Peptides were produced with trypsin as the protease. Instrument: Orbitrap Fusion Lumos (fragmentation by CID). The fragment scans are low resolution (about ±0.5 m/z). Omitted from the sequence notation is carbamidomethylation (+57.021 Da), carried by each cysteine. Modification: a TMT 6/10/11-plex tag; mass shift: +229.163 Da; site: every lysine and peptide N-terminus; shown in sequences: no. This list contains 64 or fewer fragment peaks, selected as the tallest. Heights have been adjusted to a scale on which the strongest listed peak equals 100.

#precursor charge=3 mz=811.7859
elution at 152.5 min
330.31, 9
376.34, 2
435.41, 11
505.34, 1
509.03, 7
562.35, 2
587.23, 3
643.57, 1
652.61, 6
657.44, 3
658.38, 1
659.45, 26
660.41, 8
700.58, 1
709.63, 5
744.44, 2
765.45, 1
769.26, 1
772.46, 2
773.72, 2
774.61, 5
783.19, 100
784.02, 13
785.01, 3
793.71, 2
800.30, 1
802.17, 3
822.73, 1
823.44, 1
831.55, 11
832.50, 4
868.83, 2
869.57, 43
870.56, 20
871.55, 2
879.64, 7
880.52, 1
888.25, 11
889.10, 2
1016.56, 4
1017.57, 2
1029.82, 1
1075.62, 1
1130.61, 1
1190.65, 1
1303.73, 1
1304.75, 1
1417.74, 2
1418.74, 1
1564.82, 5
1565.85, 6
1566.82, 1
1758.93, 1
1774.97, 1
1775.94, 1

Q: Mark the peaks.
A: 376.34 y1 +K, 505.34 y2 +E, 562.35 y3 +G, 659.45 y4 +P, 330.31 y4++, 772.46 y5 +L, 869.57 y6 +P, 435.41 y6++, 1016.56 y7 +F, 509.03 y7++, 802.17 y12++, 657.44 b4, 744.44 b5 +S, 831.55 b6 +S, 1075.62 b8 +PF, 1190.65 b9 +D, 1303.73 b10 +L, 652.61 b10++, 1417.74 b11 +N, 709.63 b11++, 1564.82 b12 +F, 783.19 b12++, 1774.97 b14 +PL, 888.25 b14++, 658.38 b4 M+1, 660.41 y4 M+1, 832.50 b6 M+1, 870.56 y6 M+1, 1017.57 y7 M+1, 1304.75 b10 M+1, 1418.74 b11 M+1, 1565.85 b12 M+1, 1775.94 b14 M+1

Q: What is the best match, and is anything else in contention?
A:
  SLNLSSPFDLNFPLPGEK | high, 99%

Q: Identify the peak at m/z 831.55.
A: m/z 831.55 is identified as b6, representing the first 6 residues (SLNLSS), charge 1+.

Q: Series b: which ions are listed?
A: b4, b5, b6, b8, b9, b10, b11, b12 and b14.

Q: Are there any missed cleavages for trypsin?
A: None were missed.